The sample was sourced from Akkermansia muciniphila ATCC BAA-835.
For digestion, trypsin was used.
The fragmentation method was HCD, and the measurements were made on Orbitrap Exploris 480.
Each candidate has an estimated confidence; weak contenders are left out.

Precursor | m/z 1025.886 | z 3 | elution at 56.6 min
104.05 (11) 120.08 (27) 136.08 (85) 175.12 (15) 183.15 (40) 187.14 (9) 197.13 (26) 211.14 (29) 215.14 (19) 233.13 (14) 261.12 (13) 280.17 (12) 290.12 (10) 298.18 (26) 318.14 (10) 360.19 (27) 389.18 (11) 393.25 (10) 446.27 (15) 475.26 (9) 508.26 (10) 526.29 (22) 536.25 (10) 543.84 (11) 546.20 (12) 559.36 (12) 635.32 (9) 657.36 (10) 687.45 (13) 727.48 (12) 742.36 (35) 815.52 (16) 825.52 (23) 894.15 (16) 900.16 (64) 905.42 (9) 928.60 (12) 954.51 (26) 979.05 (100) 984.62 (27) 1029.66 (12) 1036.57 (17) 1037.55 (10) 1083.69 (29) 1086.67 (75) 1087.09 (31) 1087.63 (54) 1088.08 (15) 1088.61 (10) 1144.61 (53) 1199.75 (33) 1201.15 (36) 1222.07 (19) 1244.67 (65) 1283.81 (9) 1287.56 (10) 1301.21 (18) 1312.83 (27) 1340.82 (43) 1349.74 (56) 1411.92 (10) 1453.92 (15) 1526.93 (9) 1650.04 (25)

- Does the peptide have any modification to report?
  None.

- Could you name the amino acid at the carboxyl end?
  Arginine, symbol R.

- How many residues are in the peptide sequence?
  The peptide has 28 residues.

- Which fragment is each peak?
  104.05 M immonium
136.08 Y immonium
175.12 y1+
183.15 int. PL-CO
187.14 a2+
197.13 b2-H2O+
211.14 int. PL
215.14 b2+
233.13 int. YP-CO
261.12 int. YP
280.17 int. PLS-H2O
298.18 int. PLS
360.19 b3-H2O+
446.27 y4+
475.26 b4+
526.29 int. PLSLD
543.84 y10++
546.20 int. PAMMD
559.36 y5+
657.36 b6-H2O+
687.45 y6+
815.52 y7+
900.16 y25+++
928.60 y8+
954.51 y26+++
979.05 y18++
1029.66 y9+
1036.57 y19++
1086.67 y10+
1087.09 y20++
1144.61 y21++
1199.75 y11+
1201.15 y22++
1244.67 y23++
1301.21 y24++
1312.83 y12+
1349.74 y25++
1411.92 y13+
1526.93 y14+

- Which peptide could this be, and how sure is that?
  ITYPLSLDTDPAMMDVLLGTLQKLTAVR (high, 99%)
Probably co-isolated: AMSLPVIGSIVGTVGGVLLIR, 2+, precursor 1026.62. Ions: b3+ 290.12, y7+ 727.48, y10+ 984.62, y11+ 1083.69, y13+ 1283.81, y14+ 1340.82, y15+ 1453.92, y17+ 1650.04